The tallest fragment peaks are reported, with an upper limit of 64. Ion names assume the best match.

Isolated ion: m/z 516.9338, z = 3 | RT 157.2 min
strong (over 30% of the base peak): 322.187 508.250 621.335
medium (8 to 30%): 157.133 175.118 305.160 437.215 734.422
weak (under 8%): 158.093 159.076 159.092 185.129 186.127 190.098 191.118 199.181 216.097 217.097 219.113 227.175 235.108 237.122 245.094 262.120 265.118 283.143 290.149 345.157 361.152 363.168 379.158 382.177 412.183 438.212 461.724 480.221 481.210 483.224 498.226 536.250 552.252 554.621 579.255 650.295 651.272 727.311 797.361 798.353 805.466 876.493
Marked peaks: 175.118 = y1 +R | 322.187 = y2 +F | 437.215 = y3 +D | 219.113 = y3^2+ | 508.250 = y4 +A | 621.335 = y5 +L | 734.422 = y6 +L | 805.466 = y7 +A | 876.493 = y8 +A | 262.120 = b2 +FN | 363.168 = b3 +T | 158.093 = y1-17 | 305.160 = y2-17 | 245.094 = b2-17 | 345.157 = b3-18 | 727.311 = b6-17 | 797.361 = b7-18 | 798.353 = b7-17 | 157.133 = int(AL-28) | 185.129 = int(AL) | 199.181 = int(LL-28) | 216.097 = int(NT) | 227.175 = int(LL) | 237.122 = int(TY-28) | 265.118 = int(TY) | 290.149 = int(FAA) | 382.177 = int(YFA) | 483.224 = int(TYFA)
Match: FNTYFAALLADFR
Estimated confidence: firm, 99%
Modifications: none; Formula: C75H105N17O19; Monoisotopic mass: 1547.7773 Da; Bond coverage: 10 of 12; Protein match: Acetyltransferase component of pyruvate dehydrogenase complex (aceF, Q1LP43); Protein positions: 538-550

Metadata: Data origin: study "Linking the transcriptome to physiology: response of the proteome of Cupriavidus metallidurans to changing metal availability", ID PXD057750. Sample organism: Cupriavidus metallidurans CH34. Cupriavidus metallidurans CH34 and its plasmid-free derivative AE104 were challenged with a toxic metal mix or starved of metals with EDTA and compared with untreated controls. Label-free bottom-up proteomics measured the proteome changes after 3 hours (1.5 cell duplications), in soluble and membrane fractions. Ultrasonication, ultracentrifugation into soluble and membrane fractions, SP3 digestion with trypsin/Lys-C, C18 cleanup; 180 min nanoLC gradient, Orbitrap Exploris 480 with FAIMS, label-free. Protein digestion was performed with trypsin. Instrument and fragmentation method: Orbitrap Exploris 480, HCD.